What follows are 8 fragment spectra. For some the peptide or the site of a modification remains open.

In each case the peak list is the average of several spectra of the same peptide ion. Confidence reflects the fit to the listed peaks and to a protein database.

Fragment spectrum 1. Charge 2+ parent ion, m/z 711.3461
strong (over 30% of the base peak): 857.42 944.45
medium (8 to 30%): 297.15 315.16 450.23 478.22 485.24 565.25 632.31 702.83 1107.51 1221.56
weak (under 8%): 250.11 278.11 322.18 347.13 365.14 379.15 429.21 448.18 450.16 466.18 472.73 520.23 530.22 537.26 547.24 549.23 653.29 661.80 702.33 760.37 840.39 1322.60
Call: VTNYSPQFYFR
Estimated confidence: 0.99
Mods: none
Share of listed intensity explained: 95%
Matched peaks: {"y2 +FR": 322.18, "y3 +Y": 485.24, "y4 +F": 632.31, "y5 +Q": 760.37, "y6 +P": 857.42, "y6++": 429.21, "y7 +S": 944.45, "y7++": 472.73, "y8 +Y": 1107.51, "y9 +N": 1221.56, "y10 +T": 1322.60, "y10++": 661.80, "b3 +VTN": 315.16, "b4 +Y": 478.22, "b5 +S": 565.25, "y6-NH3": 840.39, "y10-NH3++": 653.29, "b3-H2O": 297.15, "b5-H2O": 547.24, "a4": 450.23, "a5": 537.26, "precursor-H2O++": 702.33, "precursor-NH3++": 702.83, "NY-CO internal": 250.11, "NY internal": 278.11, "NYS-H2O internal": 347.13, "NYS internal": 365.14, "TNY internal": 379.15, "TNYS internal": 466.18}

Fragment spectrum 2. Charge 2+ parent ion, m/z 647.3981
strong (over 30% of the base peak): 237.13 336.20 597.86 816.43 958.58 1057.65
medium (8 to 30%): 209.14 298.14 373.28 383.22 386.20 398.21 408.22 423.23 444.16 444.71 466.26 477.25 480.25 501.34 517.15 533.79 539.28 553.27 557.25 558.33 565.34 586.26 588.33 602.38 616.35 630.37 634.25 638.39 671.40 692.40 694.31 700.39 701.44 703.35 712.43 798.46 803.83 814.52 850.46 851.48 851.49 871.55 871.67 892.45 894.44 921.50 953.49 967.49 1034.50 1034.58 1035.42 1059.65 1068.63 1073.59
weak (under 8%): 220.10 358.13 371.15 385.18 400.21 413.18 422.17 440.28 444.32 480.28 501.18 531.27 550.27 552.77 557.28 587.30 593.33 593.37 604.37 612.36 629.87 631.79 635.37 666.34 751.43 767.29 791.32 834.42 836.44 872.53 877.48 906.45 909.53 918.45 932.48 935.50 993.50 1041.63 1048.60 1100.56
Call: VHVSGIVTGAIIK
Estimated confidence: 0.99
Mods: none
Share of listed intensity explained: 43%
Matched peaks: {"y3 +IIK": 373.28, "y4 +A": 444.32, "y5 +G": 501.34, "y6 +T": 602.38, "y7 +V": 701.44, "y8 +I": 814.52, "y9 +G": 871.55, "y10 +S": 958.58, "y11 +V": 1057.65, "y12++ +H": 597.86, "b2 +VH": 237.13, "b3 +V": 336.20, "b4 +S": 423.23, "b5 +G": 480.25, "b6 +I": 593.33, "b7 +V": 692.40, "b9 +TG": 850.46, "b10 +A": 921.50, "b11 +I": 1034.58, "b12-H2O++": 565.34, "a2": 209.14, "precursor-H2O++": 638.39}

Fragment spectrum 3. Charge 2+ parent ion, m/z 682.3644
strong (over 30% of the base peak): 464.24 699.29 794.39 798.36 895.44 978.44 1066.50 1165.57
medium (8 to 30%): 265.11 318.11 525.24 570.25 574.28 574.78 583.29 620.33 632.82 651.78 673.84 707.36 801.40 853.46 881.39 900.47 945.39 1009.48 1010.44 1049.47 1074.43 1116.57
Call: VVVGNTSSGVPGYK
Estimated confidence: 0.99
Mods: none
Share of listed intensity explained: 60%
Matched peaks: {"y4": 464.24, "y6 +GV": 620.33, "y7 +S": 707.36, "y8 +S": 794.39, "y9 +T": 895.44, "y10 +N": 1009.48, "y11 +G": 1066.50, "y12 +V": 1165.57, "y12++": 583.29, "y13++ +V": 632.82, "b9": 801.40, "b10 +V": 900.47, "y11-NH3": 1049.47, "y11-NH3++": 525.24, "y12-H2O++": 574.28, "y12-NH3++": 574.78, "precursor-NH3++": 673.84}

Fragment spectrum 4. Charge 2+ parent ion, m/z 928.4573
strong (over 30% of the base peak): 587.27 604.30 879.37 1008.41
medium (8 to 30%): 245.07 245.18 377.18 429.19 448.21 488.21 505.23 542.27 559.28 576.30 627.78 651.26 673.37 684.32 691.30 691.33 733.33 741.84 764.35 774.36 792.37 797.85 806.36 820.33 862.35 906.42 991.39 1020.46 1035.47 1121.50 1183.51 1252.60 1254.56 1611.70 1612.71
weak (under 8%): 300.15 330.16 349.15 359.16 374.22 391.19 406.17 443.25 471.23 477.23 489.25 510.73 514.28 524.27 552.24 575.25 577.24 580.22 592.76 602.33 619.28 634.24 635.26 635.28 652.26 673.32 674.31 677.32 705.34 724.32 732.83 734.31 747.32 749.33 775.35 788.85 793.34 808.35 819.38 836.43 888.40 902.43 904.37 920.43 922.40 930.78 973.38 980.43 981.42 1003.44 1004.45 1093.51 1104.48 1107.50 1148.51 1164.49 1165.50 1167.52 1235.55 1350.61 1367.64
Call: VNYAGVSTNNYALDEIL
Estimated confidence: 0.98
Mods: none
Share of listed intensity explained: 53%
Matched peaks: {"y2 +IL": 245.18, "y4 +DE": 489.25, "y5 +L": 602.33, "y6 +A": 673.37, "y7 +Y": 836.43, "y11": 1252.60, "b3 +VNY": 377.18, "b4 +A": 448.21, "b5 +G": 505.23, "b6 +V": 604.30, "b7 +S": 691.33, "b8 +T": 792.37, "b9 +N": 906.42, "b10 +N": 1020.46, "b11 +Y": 1183.51, "b12 +A": 1254.56, "b13 +L": 1367.64, "b15 +DE": 1611.70, "y4-H2O": 471.23, "y11-NH3": 1235.55, "b5-NH3": 488.21, "b6-NH3": 587.27, "b7-H2O": 673.32, "b7-NH3": 674.31, "b8-H2O": 774.36, "b8-NH3": 775.35, "b9-H2O": 888.40, "b10-NH3": 1003.44, "b11-H2O": 1165.50, "b13-NH3": 1350.61, "a5": 477.23, "a6": 576.30, "DE internal": 245.07, "ALD internal": 300.15, "NYA internal": 349.15, "YAGV internal": 391.19, "NYAG internal": 406.17, "ALDE internal": 429.19, "b10-NH3 iso1": 1004.45, "b15 iso1": 1612.71}

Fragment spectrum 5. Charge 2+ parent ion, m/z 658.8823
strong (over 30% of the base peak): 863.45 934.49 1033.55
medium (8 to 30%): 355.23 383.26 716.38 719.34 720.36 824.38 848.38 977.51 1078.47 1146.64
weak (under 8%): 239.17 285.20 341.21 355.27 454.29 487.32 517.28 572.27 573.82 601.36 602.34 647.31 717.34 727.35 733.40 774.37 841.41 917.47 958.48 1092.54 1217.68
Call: VAIVAFNDQVIK
Estimated confidence: 0.99
Mods: none
Share of listed intensity explained: 71%
Matched peaks: {"y4": 487.32, "y5 +D": 602.34, "y6 +N": 716.38, "y7 +F": 863.45, "y8 +A": 934.49, "y9 +V": 1033.55, "y9++": 517.28, "y10 +I": 1146.64, "y10++": 573.82, "y11 +A": 1217.68, "b4": 383.26, "b5 +A": 454.29, "b6 +F": 601.36, "b9 +NDQ": 958.48, "y8-NH3": 917.47, "a4": 355.27, "QVI internal": 341.21, "AIVA internal": 355.23}

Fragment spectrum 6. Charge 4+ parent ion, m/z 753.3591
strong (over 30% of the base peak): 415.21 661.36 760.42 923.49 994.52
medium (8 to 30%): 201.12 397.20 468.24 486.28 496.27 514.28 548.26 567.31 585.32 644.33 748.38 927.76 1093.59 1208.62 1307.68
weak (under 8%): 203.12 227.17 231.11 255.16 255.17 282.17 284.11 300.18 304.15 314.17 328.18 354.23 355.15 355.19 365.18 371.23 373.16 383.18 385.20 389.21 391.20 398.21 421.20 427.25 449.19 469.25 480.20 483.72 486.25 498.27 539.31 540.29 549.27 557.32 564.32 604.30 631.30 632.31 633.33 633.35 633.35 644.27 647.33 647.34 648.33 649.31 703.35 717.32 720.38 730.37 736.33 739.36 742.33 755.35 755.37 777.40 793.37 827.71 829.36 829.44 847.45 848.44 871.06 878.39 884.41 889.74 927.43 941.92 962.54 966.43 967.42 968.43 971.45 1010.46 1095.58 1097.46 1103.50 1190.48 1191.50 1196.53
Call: VMIGEYLGQHEEFPLAVMHSYVDSMK
Estimated confidence: 0.90
Mods: none
Share of listed intensity explained: 9%
Matched peaks: {"y3 +SMK": 365.18, "y4 +D": 480.20, "y6 +YV": 742.33, "y7 +S": 829.36, "y8 +H": 966.43, "y8++": 483.72, "y9 +M": 1097.46, "y10 +V": 1196.53, "y13++ +PLA": 739.36, "y16++ +EEF": 941.92, "y17++ +H": 1010.46, "y21+++": 827.71, "y23+++ +GE": 889.74, "y24+++ +I": 927.43, "b2 +VM": 231.11, "a2": 203.12, "y24+++ iso1": 927.76, "y8 iso1": 967.42}

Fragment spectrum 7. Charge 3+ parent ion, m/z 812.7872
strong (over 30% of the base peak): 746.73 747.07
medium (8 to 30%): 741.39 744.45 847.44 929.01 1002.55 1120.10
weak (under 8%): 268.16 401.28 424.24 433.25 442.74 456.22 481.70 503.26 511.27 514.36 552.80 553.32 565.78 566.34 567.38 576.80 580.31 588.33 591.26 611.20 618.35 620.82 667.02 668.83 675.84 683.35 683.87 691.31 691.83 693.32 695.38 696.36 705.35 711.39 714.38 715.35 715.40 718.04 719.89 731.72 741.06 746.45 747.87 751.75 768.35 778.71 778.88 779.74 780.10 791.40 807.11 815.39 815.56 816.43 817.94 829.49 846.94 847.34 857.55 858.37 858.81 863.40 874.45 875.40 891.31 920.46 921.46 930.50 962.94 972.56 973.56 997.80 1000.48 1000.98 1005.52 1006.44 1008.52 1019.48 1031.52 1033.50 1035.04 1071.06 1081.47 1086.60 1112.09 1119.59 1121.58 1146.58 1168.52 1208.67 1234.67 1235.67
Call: VVPHFPKPGIMFNDITELLLR
Estimated confidence: 0.99
Mods: none
Share of listed intensity explained: 53%
Matched peaks: {"y3 +LLR": 401.28, "y4 +L": 514.36, "y6 +TE": 744.45, "y7 +I": 857.55, "y8 +D": 972.56, "y9 +N": 1086.60, "y14++": 816.43, "y16++ +PK": 929.01, "y17++ +F": 1002.55, "y18++ +H": 1071.06, "y18+++": 714.38, "y19++ +P": 1119.59, "y19+++": 746.73, "b4": 433.25, "b5 +F": 580.31, "b12++": 675.84, "b15++ +NDI": 846.94, "precursor-NH3+++": 807.11, "y19+++ iso1": 747.07, "b15++ iso1": 847.44, "y8 iso1": 973.56, "y19++ iso1": 1120.10}

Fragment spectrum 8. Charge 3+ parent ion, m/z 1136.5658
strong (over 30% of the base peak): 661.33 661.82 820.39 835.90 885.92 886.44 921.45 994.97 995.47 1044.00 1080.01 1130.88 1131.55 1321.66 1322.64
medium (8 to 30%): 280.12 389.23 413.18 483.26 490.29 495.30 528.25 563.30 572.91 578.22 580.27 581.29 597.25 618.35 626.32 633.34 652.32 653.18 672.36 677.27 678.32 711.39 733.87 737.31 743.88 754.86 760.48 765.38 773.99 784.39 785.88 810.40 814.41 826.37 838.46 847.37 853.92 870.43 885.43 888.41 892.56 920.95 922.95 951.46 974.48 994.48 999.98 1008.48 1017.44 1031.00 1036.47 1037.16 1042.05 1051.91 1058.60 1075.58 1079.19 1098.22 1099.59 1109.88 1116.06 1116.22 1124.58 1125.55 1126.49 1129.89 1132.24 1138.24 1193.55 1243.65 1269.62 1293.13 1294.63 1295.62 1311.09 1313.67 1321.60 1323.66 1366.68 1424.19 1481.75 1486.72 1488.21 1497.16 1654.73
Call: VGEGPSPPVGFQVAANYVAM[+15.9949]VPTGQIFDSSLEK
Estimated confidence: 0.60
Matched peaks: {"y3 +LEK": 389.23, "y5 +SS": 563.30, "y6 +D": 678.32, "y7++ +F": 413.18, "y12": 1321.66, "y12++": 661.33, "y14++ +M[+15.9949]V": 784.39, "y24++": 1294.63, "y32++": 1654.73, "b9": 820.39, "b14": 1322.64, "y8-NH3": 921.45, "y12-H2O++": 652.32, "precursor-NH3+++": 1130.88, "y12++ iso1": 661.82, "b14 iso1": 1323.66}

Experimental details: The sample was sourced from Zea mays. MS/MS fragmentation: CID.